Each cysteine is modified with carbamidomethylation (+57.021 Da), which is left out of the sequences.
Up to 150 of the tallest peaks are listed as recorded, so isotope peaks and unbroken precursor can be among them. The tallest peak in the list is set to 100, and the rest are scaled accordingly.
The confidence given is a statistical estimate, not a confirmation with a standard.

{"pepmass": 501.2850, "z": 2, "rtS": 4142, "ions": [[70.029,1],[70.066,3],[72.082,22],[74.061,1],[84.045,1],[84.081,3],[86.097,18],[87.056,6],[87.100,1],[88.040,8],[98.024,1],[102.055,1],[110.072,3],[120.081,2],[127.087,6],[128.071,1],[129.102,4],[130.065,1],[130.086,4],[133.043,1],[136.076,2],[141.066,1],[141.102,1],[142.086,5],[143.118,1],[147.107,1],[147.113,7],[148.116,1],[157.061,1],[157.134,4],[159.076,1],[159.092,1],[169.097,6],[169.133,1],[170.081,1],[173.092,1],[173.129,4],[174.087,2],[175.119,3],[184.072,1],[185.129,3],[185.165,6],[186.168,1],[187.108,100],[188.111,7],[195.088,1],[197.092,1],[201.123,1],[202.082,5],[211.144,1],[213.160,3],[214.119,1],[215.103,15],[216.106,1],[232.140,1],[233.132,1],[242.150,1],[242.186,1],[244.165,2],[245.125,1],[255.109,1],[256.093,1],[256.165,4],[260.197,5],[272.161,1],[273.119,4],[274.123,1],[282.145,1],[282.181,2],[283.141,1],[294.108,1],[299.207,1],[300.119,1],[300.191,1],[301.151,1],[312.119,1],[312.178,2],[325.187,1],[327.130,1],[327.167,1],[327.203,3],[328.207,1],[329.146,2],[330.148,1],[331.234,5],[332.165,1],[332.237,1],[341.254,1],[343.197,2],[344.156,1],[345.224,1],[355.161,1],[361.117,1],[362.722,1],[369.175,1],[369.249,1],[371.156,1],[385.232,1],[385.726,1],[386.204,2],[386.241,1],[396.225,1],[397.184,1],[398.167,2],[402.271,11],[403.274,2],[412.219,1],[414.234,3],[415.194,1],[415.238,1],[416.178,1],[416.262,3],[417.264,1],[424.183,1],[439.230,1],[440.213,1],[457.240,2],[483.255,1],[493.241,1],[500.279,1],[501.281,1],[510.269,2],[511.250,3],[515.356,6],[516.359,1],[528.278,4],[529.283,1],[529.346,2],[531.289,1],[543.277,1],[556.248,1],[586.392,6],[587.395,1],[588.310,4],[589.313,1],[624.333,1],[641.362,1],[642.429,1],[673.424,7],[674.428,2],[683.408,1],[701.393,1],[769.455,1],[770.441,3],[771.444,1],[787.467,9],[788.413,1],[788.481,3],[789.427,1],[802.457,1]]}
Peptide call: DVNSAIAAIK
Certainty: secure, 99%
PTMs: none
Formula: C43H76N12O15
Error: +0.1 ppm
Explained intensity: 71%
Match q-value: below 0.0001
Neutral mass: 1000.555 Da
Order not fixed by the main ion series: D1-V2
Identified fragments: imm(V) 72.082, imm(K-NH3) 84.081, imm(L/I) 86.097, imm(N) 87.056, imm(L/I) M+1 87.100, a1 88.040, y1-H2O 129.102, y1-NH3 130.086, int SA-H2O 141.066, y1 147.113, y1 M+1 148.116, int AI-CO 157.134, int SA 159.076, int NS-CO 174.087, int NS-H2O 184.072, int AI 185.129, a2 187.108, a2 M+1 188.111, b2-H2O 197.092, int NS 202.082, int VN 214.119, b2 215.103, b2 M+1 216.106, y2-H2O 242.186, int NSA-H2O 255.109, int AIA 256.165, y2 260.197, int SAI 272.161, int NSA 273.119, int NSA M+1 274.123, a3 301.151, b3-NH3 312.119, int AIAA 327.203, int AIAA M+1 328.207, b3 329.146, b3 M+1 330.148, y3 331.234, y3 M+1 332.237, int SAIA 343.197, int IAAI 369.249, y8-H2O²⁺ 385.232, y8-NH3²⁺ 385.726, int NSAI 386.204, b4-H2O 398.167, y4 402.271, y4 M+1 403.274, b4 416.178, precursor²⁺ 501.281, y5 515.356, y5 M+1 516.359, y6 586.392, y6 M+1 587.395, y7 673.424, y7 M+1 674.428, y8-H2O 769.455, y8-NH3 770.441, y8-NH3 M+1 771.444, y8 787.467

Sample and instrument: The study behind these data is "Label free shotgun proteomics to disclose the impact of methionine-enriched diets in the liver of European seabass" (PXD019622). Source organism: Dicentrarchus labrax. Sample conditions: material: liver; time: 85 days of feeding. Protease: trypsin. Instrument of acquisition: Q Exactive.